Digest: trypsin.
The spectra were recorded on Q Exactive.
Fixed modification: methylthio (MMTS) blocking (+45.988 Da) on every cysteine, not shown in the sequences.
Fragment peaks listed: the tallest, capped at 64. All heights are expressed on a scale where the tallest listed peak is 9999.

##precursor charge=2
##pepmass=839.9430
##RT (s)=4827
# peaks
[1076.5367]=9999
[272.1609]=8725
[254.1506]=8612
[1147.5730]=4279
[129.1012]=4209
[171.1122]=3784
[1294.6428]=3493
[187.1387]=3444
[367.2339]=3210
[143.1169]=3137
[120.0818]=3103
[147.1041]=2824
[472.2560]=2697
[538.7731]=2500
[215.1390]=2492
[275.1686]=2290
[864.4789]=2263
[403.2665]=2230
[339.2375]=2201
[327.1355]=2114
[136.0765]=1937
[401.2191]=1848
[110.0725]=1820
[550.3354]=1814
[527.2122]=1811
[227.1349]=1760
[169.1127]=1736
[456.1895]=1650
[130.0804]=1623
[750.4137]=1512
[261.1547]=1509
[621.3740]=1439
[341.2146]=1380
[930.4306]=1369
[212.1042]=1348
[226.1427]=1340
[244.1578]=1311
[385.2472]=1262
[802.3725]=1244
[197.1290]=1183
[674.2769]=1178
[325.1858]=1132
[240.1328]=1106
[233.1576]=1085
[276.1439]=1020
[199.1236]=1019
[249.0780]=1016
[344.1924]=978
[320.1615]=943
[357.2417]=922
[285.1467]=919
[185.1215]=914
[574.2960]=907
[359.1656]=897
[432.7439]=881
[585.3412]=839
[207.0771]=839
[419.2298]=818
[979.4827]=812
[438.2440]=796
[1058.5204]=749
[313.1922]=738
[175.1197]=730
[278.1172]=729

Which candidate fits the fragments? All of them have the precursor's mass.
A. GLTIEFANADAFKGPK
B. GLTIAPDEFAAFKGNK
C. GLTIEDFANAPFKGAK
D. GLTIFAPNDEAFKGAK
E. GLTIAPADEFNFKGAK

Result: D, GLTIFAPNDEAFKGAK.

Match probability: 0.99
Labelled peaks: 120.0818 imm F; 129.1012 y1-H2O; 143.1169 a2; 171.1122 b2; 197.1290 int(LT-H2O); 212.1042 int(PN); 215.1390 int(LT); 254.1506 b3-H2O; 272.1609 b3; 275.1686 y3; 367.2339 b4-H2O; 385.2472 b4; 403.2665 y4; 527.2122 int(PNDEA); 538.7731 y10 2+; 550.3354 y5; 574.2960 y11 2+; 585.3412 b6-H2O; 621.3740 y6; 674.2769 int(PNDEAF); 750.4137 y7; 979.4827 y9; 1058.5204 b10; 1076.5367 y10; 1147.5730 y11; 1294.6428 y12